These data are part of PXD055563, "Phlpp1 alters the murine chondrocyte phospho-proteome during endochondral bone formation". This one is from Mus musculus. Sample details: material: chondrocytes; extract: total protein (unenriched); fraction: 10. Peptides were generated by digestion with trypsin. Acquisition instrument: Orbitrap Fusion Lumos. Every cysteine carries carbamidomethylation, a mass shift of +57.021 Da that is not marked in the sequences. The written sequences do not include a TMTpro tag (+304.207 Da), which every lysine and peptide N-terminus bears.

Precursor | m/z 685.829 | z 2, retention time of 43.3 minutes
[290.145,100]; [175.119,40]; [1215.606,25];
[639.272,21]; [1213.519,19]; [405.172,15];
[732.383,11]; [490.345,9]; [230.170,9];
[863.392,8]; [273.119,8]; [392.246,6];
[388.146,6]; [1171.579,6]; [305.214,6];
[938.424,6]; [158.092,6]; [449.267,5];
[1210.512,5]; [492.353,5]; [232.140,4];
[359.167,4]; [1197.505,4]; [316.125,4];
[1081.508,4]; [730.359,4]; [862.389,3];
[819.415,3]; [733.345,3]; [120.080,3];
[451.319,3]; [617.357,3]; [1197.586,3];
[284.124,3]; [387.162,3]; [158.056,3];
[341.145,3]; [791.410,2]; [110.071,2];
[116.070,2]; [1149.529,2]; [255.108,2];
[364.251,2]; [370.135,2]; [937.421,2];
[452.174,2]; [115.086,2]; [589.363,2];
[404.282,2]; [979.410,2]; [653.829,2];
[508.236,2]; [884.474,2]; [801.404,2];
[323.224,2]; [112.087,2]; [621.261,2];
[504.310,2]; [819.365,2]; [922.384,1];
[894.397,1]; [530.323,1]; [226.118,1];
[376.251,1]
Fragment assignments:
  175.119 y1 +R
  290.145 y2 +D
  405.172 y3 +N[+0.9840]
  639.272 y5 +SF
  922.384 y8 +PAD
  979.410 y9 +G
  392.246 b1 +S
  449.267 b2 +G
  617.357 b4 +PA
  732.383 b5 +D
  819.415 b6 +S
  1081.508 b8 +FN[+0.9840]
  158.092 y1-NH3
  273.119 y2-NH3
  387.162 y3-H2O
  388.146 y3-NH3
  621.261 y5-H2O
  801.404 b6-H2O
  364.251 a1
  589.363 a4
  226.118 internal GPA
  284.124 internal PAD
  341.145 internal GPAD
  112.087 imm(R-NH3)
  120.080 imm(F)
  305.214 tag ion
Putative peptide: SGPADSFN[+0.9840]DR (confident)
Modifications: deamidation on N8
Monoisotopic mass: 1369.6435 Da
Bonds covered: 8 of 9
Source protein: Leucine--tRNA ligase, cytoplasmic (Lars1, Q8BMJ2)
Precursor neutral mass: 1369.643 Da